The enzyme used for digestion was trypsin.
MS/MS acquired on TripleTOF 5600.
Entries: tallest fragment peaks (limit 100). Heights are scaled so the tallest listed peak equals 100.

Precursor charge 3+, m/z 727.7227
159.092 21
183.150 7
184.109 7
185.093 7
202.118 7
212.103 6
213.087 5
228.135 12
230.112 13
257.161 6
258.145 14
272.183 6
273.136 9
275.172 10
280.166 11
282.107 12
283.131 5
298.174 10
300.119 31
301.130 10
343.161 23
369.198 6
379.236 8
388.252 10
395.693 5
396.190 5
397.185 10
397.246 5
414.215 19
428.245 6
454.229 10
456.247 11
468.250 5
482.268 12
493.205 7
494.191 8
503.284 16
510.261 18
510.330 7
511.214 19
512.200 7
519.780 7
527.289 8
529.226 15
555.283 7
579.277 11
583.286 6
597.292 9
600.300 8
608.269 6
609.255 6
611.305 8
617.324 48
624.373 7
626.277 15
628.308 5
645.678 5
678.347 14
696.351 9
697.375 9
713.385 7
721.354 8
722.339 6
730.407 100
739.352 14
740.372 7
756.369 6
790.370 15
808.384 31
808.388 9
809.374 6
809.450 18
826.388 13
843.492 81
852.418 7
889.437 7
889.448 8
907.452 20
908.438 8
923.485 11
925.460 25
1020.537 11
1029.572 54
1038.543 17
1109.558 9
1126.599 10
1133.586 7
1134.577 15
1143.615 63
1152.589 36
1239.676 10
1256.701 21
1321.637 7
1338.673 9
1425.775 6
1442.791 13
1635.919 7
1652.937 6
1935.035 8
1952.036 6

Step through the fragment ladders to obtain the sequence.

The precursor at m/z 727.7227, charge 3+, has a neutral mass of 2180.146 Da.

Starting from water plus a proton (19.018), the y series reads from the C-terminus:
y2 275.172: +256.154 = a mass that would fit K + Q
y3 388.252: +113.080 = L/I
y4 503.284: +115.032 = D
y5 617.324: +114.040 = N
y6 730.407: +113.083 = L/I
y7 843.492: +113.085 = L/I
y8 1029.572: +186.080 = W
y9 1143.615: +114.043 = N
y10 1256.701: +113.086 = L/I
y 1442.791: +186.090 = a mass that would fit W, or S + V
y 1652.937: +210.146 = a mass that would fit L/I + P
y 1952.036: +299.099 = a gap, not read here
The gap from the last y ion to the whole peptide (MH+) is 229.12, which corresponds to a mass that would fit Q + T

We read the b series from the N-terminus, starting from a proton (1.007):
b2 230.112: +229.105 = a mass that would fit Q + T
b 529.226: +299.114 = a gap, not read here
b 626.277: +97.051 = P
b 739.352: +113.075 = L/I
b 826.388: +87.036 = S
b 925.460: +99.072 = V
b 1038.543: +113.083 = L/I
b 1152.589: +114.046 = N
b 1338.673: +186.084 = W

Result: <229.105><299.114>PLSVLNWLLNDL<256.154>, incomplete where a mass is shown. L stands for leucine or isoleucine, which have the same mass.

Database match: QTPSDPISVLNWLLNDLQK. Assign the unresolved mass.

229.105 Da is QT, whose residues add up to 229.106.
299.114 Da is PSD, whose residues add up to 299.112.
256.154 Da is QK, whose residues add up to 256.154.
The whole peptide comes to 2180.148 Da, against 2180.146 measured.

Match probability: 99%
What each peak is:
ion	m/z
imm. W	159.092
internal PS	185.093
a2	202.118
b2-H2O	212.103
b2-NH3	213.087
internal LN	228.135
b2	230.112
y2-H2O	257.161
y2-NH3	258.145
internal NW-CO	273.136
y2	275.172
internal PIS-H2O	280.166
internal PSD-H2O	282.107
internal PIS	298.174
internal PSD	300.119
internal NW	301.130
internal LND	343.161
y3	388.252
b4-H2O	396.190
internal PISV	397.246
internal LNW	414.215
internal LLND	456.247
y4	503.284
internal PISVL	510.330
b5-H2O	511.214
b5-NH3	512.200
b5	529.226
y5-NH3	600.300
b6-H2O	608.269
b6-NH3	609.255
y5	617.324
internal PISVLN	624.373
b6	626.277
y6-NH3	713.385
b7-H2O	721.354
b7-NH3	722.339
y6	730.407
b7	739.352
b8-H2O	808.384
b8-NH3	809.374
b8	826.388
y7	843.492
b9-H2O	907.452
b9-NH3	908.438
b9	925.460
b10-H2O	1020.537
y8	1029.572
b10	1038.543
y9-NH3	1126.599
b11-H2O	1134.577
y9	1143.615
b11	1152.589
y10-NH3	1239.676
y10	1256.701
b12-NH3	1321.637
b12	1338.673
y12-NH3	1425.775
y12	1442.791
y14-NH3	1635.919
y14	1652.937
y17-NH3	1935.035
y17	1952.036